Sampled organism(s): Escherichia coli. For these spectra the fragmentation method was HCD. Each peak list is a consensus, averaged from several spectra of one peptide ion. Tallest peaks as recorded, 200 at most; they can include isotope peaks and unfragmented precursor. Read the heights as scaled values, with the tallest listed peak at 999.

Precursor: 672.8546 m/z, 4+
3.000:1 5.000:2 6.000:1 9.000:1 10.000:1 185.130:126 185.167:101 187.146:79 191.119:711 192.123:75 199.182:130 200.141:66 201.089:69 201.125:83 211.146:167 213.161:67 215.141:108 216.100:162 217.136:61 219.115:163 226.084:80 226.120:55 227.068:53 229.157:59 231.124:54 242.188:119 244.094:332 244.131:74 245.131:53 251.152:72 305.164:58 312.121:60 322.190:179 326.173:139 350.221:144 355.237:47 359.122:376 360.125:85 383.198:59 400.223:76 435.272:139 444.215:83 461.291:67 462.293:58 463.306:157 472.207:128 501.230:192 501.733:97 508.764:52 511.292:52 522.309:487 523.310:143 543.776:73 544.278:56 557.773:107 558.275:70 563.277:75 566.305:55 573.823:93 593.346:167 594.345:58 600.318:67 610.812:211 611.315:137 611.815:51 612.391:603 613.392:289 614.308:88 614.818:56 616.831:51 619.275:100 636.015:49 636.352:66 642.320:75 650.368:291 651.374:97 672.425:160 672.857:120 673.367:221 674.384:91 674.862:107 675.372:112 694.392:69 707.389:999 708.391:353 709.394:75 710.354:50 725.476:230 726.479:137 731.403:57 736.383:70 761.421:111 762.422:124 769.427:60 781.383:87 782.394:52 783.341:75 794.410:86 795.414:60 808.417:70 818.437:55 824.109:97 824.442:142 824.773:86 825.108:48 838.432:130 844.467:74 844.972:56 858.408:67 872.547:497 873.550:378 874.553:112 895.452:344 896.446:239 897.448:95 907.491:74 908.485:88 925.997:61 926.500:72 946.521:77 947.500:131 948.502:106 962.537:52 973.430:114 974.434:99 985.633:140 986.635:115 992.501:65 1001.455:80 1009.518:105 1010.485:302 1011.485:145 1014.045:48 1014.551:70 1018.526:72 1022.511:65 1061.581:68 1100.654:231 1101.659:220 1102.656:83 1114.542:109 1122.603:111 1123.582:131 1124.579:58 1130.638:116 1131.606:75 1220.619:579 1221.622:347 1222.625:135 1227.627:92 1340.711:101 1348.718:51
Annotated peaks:
  322.190 y2 +FR
  435.272 y3 +I
  522.309 y4 +S
  593.346 y5 +A
  650.368 y6 +G
  707.389 y7 +G
  838.432 y8 +M
  895.452 y9 +G
  1010.485 y10 +D
  1220.619 y12 +PL
  610.812 y12++
  1348.718 y13 +K
  674.862 y13++
  731.403 y14++ +L
  1014.045 y19++
  824.109 y22+++ +WEK
  219.115 b2 +AF
  1001.455 b8
  501.230 b8++
  1114.542 b9 +I
  557.773 b9++
  1227.627 b10 +I
  1340.711 b11 +L
  925.997 b16++
  305.164 y2-NH3
  781.383 b6-H2O
  191.119 a2
  672.857 precursor++++
  201.125 internal-SI
  211.146 internal-PL
  216.100 internal-GAS
  242.188 internal-LK
  326.173 internal-PLD
  383.198 internal-PLDG
  192.123 a2 13C
  501.733 b8++ 13C
  523.310 y4 13C
  558.275 b9++ 13C
  594.345 y5 13C
  611.315 y12++ 13C
  611.815 y12++ 13C2
  651.374 y6 13C
  675.372 y13++ 13C
  708.391 y7 13C
  709.394 y7 13C2
  782.394 b6-H2O 13C
  824.442 y22+++ 13C
  824.773 y22+++ 13C2
  825.108 y22+++ 13C3
  896.446 y9 13C
  897.448 y9 13C2
  926.500 b16++ 13C
  1011.485 y10 13C
  1014.551 y19++ 13C
  1221.622 y12 13C
  1222.625 y12 13C2
Sequence: AFWEKHSDIILKPLDGMGGASIFR - 99%
Modified residues: none; Elemental formula: C124H190N32O33S; Calculated mass: 2687.3894 Da; Matched intensity: 49%; Backbone bonds with an ion: 16 of 23; Protein: Glutathione synthetase (gshB, P04425); Residues: 149-172; Organism: Escherichia coli; Order not fixed by the main ion series: A1-F2, W3-K5, H6-D8, P13-L14, F23-R24